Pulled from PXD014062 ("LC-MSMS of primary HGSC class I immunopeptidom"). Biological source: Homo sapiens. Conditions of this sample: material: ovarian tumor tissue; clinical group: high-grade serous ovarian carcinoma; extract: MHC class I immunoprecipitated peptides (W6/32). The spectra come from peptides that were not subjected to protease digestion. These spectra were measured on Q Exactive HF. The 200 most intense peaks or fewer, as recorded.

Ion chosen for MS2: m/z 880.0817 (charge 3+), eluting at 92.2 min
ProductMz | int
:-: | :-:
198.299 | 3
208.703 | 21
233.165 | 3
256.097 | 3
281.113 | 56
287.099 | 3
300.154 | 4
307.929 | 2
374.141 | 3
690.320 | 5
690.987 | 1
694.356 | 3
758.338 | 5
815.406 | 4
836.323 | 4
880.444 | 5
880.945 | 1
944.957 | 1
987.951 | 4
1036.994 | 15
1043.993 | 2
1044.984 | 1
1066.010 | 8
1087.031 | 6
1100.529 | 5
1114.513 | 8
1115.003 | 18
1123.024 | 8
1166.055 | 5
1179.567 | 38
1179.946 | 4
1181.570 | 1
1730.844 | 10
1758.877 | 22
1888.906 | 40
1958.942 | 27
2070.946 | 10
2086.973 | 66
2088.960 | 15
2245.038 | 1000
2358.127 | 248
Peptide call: SAPVIFDRSREEIEEEANGDIFD
How sure: tentative, 60%
Marked peaks:
281.11,y2
287.10,internal NGD
694.36,b12++
815.41,b14++
1036.99,b18++
1114.51,b20-NH3++
1123.02,b20++
1179.57,b21++
1758.88,b15
1958.94,b17
2245.04,b20
2358.13,b21